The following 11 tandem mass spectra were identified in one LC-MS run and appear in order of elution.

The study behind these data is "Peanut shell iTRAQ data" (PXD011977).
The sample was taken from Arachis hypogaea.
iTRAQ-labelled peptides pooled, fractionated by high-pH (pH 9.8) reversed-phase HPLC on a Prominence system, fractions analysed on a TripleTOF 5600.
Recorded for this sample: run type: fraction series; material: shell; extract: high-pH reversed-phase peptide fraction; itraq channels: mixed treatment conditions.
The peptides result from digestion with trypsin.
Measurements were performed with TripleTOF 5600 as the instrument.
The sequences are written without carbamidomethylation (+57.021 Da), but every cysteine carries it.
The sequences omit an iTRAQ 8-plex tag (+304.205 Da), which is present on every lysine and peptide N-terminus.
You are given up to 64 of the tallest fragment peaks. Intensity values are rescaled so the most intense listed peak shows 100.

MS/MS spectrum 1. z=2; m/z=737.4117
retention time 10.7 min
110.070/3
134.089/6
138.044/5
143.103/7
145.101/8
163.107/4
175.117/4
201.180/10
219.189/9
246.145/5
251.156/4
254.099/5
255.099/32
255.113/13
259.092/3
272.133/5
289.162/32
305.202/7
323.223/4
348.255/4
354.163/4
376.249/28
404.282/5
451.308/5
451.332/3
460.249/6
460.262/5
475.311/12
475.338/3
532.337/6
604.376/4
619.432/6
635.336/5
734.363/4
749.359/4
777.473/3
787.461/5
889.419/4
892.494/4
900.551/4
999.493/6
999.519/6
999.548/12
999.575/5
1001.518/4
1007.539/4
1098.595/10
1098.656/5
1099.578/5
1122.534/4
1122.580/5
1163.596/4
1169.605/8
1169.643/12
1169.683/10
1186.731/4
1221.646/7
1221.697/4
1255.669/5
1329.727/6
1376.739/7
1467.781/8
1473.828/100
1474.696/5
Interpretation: AVGPTGLAVDNR (high, 99%)
Residues whose order the peaks leave open: P4-G6, A8-D10
Fragment annotation:
175.117	y1
272.133	y2-17
289.162	y2
348.255	a1
376.249	b1
475.311	b2
532.337	b3
787.461	b6
900.551	b7
999.519	y10
1098.595	y11
1473.828	precursor

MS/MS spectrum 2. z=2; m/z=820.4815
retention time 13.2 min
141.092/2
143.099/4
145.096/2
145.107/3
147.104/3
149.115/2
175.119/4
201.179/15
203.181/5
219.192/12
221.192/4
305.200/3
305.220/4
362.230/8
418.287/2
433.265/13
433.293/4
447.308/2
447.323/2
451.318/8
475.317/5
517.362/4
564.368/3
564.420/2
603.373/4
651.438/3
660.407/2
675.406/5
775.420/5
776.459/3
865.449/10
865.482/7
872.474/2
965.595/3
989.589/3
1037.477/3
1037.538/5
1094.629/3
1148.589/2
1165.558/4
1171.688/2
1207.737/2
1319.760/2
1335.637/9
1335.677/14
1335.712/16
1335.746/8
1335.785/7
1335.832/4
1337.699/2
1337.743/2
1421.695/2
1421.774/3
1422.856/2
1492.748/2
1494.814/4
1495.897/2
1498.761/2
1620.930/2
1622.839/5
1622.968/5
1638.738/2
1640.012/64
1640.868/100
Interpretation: QLETNVSLK (fairly high, 90%)
Residues whose order the peaks leave open: N5-V6, S7-L8
Fragment annotation:
433.265	b1
451.318	y1
651.438	y3
675.406	b3
776.459	b4
872.474	b5-18
965.595	y6
1094.629	y7
1207.737	y8

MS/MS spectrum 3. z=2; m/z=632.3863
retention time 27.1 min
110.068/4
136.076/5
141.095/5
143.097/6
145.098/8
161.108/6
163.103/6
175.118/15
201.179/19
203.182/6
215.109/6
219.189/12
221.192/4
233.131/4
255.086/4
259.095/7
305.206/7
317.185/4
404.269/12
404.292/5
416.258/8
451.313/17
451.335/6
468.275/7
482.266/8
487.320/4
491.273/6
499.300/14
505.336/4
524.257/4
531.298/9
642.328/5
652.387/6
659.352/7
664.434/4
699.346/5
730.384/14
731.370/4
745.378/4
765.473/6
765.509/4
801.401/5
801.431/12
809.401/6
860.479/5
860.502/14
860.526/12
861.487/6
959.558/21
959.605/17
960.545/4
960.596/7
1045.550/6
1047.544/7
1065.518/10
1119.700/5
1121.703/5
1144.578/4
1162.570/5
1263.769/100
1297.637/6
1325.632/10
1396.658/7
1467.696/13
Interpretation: VTFIPLNR (fairly high, 90%)
Residues whose order the peaks leave open: P5-N7
Fragment annotation:
175.118	y1
482.266	y4-17
487.320	b2-18
499.300	y4
505.336	b2
652.387	b3
765.473	b4
860.502	y7
1263.769	precursor

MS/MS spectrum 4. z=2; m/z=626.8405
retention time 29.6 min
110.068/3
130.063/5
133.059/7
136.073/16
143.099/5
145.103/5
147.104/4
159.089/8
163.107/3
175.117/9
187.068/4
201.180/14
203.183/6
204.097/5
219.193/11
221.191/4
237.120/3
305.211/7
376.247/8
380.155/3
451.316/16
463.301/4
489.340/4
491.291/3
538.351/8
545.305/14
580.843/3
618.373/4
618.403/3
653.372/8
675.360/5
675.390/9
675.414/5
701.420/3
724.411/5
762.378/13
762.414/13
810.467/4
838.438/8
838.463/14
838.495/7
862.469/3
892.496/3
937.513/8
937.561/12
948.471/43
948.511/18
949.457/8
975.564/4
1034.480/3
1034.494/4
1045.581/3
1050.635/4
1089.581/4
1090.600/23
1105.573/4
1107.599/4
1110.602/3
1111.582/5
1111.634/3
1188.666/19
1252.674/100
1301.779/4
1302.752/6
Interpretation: WSLNSWR (fairly high, 85%)
Residues whose order the peaks leave open: L3-S5
Fragment annotation:
175.117	y1
305.211	cleaved tag
463.301	a1
491.291	b1
675.360	y5
762.378	y6
892.496	b5
1252.674	precursor

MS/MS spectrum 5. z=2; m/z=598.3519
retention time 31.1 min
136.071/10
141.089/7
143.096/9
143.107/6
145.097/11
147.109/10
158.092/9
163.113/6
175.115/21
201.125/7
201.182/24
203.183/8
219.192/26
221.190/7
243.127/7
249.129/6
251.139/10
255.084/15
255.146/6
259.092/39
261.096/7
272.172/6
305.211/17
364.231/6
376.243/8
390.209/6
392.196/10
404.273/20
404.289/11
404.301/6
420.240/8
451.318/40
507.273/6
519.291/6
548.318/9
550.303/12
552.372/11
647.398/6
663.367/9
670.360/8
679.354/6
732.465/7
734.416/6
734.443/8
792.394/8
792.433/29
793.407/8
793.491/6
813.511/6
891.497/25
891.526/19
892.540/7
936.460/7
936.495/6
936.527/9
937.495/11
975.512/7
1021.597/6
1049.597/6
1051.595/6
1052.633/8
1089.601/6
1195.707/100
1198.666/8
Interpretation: VIEFVER (fairly high, 90%)
Residues whose order the peaks leave open: none
Fragment annotation:
158.092	y1-17
404.289	b1
550.303	y4
679.354	y5
792.433	y6
793.491	b4
892.540	b5
1021.597	b6
1195.707	precursor

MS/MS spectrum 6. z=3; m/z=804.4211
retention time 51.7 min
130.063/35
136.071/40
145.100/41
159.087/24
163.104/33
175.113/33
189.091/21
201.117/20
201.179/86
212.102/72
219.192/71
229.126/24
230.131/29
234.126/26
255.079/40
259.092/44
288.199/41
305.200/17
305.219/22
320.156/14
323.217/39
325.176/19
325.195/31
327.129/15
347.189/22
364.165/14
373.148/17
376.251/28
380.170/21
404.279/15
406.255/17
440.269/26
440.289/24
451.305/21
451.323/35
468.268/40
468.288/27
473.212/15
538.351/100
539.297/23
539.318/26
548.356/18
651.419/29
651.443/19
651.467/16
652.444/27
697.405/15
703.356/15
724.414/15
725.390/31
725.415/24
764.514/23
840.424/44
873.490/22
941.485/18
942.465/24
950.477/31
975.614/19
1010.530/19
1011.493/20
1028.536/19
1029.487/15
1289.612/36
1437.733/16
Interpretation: YAWDTSFNFPNIISK (high, 99%)
Residues whose order the peaks leave open: S6-N8, P10-N11
Fragment annotation:
440.289	a1
451.323	y1
468.268	b1
473.212	int NFPN
538.351	y2
539.318	b2
651.443	y3
697.405	a3
725.390	b3
764.514	y4
840.424	b4
941.485	b5
975.614	y6
1289.612	b8

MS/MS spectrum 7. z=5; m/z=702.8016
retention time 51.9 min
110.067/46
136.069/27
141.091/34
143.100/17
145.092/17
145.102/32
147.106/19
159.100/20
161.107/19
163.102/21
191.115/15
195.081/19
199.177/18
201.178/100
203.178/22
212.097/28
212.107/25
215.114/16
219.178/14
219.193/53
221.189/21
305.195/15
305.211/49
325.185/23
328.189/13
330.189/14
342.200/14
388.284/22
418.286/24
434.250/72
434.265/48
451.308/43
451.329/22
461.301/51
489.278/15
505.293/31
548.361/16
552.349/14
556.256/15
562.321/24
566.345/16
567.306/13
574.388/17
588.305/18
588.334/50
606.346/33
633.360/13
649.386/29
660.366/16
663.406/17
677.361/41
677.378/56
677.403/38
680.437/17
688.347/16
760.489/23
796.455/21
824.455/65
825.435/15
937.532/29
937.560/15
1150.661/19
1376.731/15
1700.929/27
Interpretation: EATAFLLDVLKPNLPEHGYLQTK (fairly high, 90%)
Residues whose order the peaks leave open: L7-K11, P12-L14, P15-E16, H17-L20, Q21-K23
Fragment annotation:
305.211	cleaved tag
325.185	int PNL
328.189	int LDV
342.200	int LLD
434.250	b1
505.293	b2
567.306	y7-17^2
588.334	b3-18
606.346	b3
649.386	a4
663.406	y3-17
677.378	b4
680.437	y3
688.347	int PNLPEH
760.489	int DVLK
796.455	a5
824.455	b5
937.532	b6
1150.661	y7
1376.731	y9
1700.929	y12

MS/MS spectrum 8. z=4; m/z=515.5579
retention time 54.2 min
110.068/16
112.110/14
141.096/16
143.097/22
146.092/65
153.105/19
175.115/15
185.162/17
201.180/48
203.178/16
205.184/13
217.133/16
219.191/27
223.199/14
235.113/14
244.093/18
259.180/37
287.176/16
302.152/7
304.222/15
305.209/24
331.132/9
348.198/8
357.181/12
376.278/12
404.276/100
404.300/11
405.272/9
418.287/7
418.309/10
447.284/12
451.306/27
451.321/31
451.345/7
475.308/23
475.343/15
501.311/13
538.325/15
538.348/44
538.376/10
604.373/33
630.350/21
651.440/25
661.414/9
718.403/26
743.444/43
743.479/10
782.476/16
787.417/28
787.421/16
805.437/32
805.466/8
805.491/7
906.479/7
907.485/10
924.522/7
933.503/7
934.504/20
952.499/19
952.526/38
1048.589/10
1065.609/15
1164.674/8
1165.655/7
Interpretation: VAENSFIVIMLSK (high, 99%)
Residues whose order the peaks leave open: A2-N4
Fragment annotation:
404.276	b1
451.321	y1
538.348	y2
651.440	y3
718.403	b4
782.476	y4
787.421	b5-18
805.437	b5
934.504	b6-18
952.499	b6
1065.609	b7
1164.674	b8

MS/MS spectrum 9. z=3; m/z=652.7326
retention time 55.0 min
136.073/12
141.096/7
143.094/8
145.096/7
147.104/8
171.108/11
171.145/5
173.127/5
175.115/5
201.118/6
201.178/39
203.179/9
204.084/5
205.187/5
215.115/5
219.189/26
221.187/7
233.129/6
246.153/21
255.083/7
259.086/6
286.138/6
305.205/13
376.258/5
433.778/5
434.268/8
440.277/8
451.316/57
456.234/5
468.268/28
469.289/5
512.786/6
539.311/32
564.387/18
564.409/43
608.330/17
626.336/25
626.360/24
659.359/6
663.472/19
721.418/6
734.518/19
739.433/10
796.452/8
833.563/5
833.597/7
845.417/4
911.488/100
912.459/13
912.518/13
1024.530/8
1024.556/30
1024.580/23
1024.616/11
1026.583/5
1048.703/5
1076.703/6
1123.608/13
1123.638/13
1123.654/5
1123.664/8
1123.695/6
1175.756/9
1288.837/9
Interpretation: YASIGDIVVAVIK (high, 99%)
Residues whose order the peaks leave open: none
Fragment annotation:
136.073	imm. Y
286.138	int IGD
440.277	a1
451.316	y1
468.268	b1
539.311	b2
564.409	y2
608.330	b3-18
626.336	b3
663.472	y3
721.418	b4-18
734.518	y4
739.433	b4
796.452	b5
833.563	y5
911.488	b6
1024.556	b7
1123.638	b8

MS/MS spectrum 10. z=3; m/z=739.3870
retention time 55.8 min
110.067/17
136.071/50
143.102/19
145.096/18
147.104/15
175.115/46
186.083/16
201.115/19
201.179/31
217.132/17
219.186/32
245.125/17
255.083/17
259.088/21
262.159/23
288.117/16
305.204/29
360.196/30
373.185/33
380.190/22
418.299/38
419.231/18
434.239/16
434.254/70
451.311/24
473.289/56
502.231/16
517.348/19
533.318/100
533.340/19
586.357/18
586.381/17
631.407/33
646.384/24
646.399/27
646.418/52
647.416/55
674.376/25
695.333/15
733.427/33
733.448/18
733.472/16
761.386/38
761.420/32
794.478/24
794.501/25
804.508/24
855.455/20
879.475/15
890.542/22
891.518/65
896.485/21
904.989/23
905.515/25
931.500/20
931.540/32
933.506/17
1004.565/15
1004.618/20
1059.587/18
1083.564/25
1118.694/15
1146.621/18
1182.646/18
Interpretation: LVNYFESQGISAELWR (fairly high, 90%)
Residues whose order the peaks leave open: V2-N3, F5-Q8, G9-I10, S11-R16
Fragment annotation:
418.299	b1
631.407	b3
761.386	y6
794.478	b4
931.500	y8

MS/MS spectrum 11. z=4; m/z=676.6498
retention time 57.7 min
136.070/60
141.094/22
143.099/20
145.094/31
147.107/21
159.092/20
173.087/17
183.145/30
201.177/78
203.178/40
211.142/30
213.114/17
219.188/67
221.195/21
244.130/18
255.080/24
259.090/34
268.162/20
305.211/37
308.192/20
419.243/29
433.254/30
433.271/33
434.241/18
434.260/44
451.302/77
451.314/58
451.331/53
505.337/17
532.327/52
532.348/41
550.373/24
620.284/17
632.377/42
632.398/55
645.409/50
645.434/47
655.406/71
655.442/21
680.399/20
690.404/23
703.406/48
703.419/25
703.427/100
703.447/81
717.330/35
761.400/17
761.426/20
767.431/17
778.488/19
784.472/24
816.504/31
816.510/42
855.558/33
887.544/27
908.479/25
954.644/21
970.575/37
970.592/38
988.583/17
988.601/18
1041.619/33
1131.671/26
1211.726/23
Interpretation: QVLPLVEQLPPLYMDLVK (fairly high, 90%)
Residues whose order the peaks leave open: P4-L5, E7-Q8, P10-M14, D15-V17
Fragment annotation:
305.211	cleaved tag
433.271	b1
451.314	y1
532.348	b2
645.434	b3
690.404	y9^2
778.488	y4
855.558	b5
954.644	b6
1211.726	b8
Likely co-fragmented peptide: EVVAIATAALEGFK (3+), giving y3 655.406, b4 703.427, b5 816.510, b6 887.544, b7 988.601